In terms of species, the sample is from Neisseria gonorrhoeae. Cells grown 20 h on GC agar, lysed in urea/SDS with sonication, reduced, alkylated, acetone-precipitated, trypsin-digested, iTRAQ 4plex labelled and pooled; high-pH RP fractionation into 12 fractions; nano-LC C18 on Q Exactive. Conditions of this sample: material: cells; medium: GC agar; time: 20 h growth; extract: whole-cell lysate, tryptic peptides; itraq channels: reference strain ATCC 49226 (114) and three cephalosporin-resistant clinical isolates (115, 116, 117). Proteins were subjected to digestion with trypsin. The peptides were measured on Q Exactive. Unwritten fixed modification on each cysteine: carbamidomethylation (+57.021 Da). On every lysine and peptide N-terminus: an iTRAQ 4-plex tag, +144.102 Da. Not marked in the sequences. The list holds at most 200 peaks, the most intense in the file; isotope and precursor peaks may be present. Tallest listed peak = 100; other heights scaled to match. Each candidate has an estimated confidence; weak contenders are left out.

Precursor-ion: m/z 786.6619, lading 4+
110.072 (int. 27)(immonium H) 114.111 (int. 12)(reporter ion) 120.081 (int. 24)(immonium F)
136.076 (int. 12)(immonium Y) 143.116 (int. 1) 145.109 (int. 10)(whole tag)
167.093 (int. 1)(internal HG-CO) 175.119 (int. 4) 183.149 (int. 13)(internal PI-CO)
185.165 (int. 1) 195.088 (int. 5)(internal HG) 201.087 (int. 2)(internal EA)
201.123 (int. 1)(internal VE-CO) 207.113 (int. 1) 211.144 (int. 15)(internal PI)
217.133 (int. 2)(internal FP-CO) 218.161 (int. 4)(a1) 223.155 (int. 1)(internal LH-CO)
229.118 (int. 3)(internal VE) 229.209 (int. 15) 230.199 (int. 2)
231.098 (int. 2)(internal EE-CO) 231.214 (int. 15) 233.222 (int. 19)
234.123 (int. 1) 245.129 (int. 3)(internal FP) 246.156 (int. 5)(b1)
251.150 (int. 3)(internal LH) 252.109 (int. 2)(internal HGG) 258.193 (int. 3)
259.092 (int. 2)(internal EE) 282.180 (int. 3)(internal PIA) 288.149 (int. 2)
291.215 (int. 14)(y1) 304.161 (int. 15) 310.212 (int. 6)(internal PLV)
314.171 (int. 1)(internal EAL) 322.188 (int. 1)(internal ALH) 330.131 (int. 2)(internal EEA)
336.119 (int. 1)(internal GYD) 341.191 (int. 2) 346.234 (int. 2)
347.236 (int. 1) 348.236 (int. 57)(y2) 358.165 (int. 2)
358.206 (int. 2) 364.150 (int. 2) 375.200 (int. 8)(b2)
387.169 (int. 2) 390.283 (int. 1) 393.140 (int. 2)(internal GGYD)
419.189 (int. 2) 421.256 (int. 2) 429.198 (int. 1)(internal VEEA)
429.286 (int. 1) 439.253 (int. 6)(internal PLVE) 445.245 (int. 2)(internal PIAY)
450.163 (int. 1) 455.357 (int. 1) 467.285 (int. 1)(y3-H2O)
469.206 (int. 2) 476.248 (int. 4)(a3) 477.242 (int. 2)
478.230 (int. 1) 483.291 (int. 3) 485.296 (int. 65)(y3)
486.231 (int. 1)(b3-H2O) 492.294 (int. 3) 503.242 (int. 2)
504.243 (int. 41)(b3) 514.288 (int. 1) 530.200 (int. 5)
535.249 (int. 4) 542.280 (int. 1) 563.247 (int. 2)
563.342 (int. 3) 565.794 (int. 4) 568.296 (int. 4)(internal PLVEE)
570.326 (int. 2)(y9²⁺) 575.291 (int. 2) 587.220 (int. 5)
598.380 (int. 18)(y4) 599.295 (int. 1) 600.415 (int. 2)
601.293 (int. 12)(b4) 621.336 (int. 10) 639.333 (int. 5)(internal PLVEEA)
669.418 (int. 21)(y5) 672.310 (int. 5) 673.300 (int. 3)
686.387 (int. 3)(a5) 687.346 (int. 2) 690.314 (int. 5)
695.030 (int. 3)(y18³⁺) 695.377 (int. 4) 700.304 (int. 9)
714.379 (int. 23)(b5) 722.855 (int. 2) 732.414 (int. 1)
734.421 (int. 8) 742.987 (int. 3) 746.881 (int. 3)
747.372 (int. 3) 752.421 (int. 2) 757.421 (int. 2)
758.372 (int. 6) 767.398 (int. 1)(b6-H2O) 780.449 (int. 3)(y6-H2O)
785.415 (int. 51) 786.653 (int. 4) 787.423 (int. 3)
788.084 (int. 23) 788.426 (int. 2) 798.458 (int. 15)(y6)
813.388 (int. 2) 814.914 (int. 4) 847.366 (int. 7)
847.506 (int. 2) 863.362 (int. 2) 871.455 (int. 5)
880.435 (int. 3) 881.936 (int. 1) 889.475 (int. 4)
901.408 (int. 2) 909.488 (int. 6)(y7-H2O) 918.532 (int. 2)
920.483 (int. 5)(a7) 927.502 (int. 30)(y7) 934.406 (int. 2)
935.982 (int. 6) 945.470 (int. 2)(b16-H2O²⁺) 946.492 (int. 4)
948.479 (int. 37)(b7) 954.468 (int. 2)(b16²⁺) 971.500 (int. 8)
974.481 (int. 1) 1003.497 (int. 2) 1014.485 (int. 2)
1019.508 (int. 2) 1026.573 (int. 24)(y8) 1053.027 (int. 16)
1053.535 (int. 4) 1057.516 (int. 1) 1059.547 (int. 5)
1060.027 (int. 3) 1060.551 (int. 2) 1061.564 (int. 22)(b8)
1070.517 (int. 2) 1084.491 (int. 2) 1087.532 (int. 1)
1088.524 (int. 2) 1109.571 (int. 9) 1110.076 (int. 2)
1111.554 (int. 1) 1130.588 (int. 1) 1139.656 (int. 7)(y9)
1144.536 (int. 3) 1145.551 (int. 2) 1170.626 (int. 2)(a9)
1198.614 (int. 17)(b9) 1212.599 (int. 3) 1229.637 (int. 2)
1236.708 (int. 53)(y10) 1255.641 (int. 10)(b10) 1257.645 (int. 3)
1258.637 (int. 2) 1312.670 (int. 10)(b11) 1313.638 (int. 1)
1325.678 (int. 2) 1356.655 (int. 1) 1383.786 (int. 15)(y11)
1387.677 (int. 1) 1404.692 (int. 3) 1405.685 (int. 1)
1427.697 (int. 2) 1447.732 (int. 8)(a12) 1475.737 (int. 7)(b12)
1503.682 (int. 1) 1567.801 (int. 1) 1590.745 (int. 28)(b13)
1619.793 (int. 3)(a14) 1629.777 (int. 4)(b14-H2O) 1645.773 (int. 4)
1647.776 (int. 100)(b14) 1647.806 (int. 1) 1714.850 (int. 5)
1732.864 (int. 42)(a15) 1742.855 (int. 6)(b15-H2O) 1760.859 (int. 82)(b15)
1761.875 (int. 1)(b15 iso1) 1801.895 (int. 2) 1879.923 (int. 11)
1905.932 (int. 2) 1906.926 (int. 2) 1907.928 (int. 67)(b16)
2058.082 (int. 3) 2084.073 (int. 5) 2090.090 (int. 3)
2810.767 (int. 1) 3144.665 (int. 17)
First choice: TEEPIAYLHGGYDGIFPLVEEALHGK (confident, 99%)
Modifications: only the fixed ones; Formula: C140[13C]6H219N33[15N]2O42; Calculated monoisotopic mass: 3142.6219 Da; Intensity explained: 69%; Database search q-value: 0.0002; Protein match: peptidylprolyl isomerase (slyD, A0A1D3F6H5); Residues: 26-51; Residues the ladder does not order: A6-Y7